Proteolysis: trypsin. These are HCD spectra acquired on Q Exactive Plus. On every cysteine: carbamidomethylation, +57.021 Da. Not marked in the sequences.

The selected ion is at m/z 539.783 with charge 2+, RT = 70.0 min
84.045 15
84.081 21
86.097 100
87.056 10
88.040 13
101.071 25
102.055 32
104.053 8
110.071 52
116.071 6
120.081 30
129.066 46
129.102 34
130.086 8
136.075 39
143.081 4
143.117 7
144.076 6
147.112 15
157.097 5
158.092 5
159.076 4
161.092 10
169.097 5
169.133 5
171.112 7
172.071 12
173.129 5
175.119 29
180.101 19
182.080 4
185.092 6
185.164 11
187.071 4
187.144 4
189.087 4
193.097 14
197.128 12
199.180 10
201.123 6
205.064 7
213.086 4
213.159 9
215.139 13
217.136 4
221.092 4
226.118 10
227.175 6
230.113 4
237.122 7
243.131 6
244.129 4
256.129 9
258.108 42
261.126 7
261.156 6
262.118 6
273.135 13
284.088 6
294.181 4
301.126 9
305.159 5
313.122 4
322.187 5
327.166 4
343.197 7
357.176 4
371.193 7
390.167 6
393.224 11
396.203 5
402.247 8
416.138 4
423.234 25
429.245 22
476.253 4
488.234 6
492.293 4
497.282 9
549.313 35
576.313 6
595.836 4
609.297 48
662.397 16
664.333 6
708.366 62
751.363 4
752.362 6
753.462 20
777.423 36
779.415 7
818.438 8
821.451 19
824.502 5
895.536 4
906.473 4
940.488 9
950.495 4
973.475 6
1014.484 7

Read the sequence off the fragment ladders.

A neutral mass of 1077.551 Da follows from the precursor at m/z 539.783 with charge 2+.

y series, read from the C-terminus, starting from water plus a proton (19.018):
y1 175.119: +156.101 = R
y2 322.187: +147.068 = F
y3 423.234: +101.047 = T
y(n) 609.297: +186.063 = perhaps W, or A + D, or E + G (order unknown)
y(n) 708.366: +99.069 = V
y(n) 821.451: +113.085 = L/I
y(n) 950.495: +129.044 = E
Remainder from the last y ion to MH+: 128.06 = perhaps Q, or A + G (order unknown)

b ions: N-terminus first, starting mass one proton (1.007):
b(n) 129.066: +128.059 = perhaps Q, or A + G (order unknown)
b(n) 258.108: +129.042 = E
b(n) 371.193: +113.085 = L/I

Combined: <128.059>ELV<186.063>TFR. These steps give only the mass of each gap. Read L as L or I.

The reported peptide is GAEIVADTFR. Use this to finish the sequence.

The gap of 128.059 is GA, calculated 128.059.
The gap of 186.063 is AD, calculated 186.064.
Calculated mass 1077.545 Da; observed 1077.551 Da.

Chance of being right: 0.99
Fragment ions: E-H2O immonium = 84.05, L/I immonium = 86.10, D immonium = 88.04, a2 = 101.07, E immonium = 102.06, F immonium = 120.08, b2 = 129.07, y1-NH3 = 158.09, y1 = 175.12, a3 = 230.11, b3 = 258.11, y2 = 322.19, a4 = 343.20, b4 = 371.19, y3 = 423.23, y5 = 609.30, y6 = 708.37, y7 = 821.45, y8 = 950.50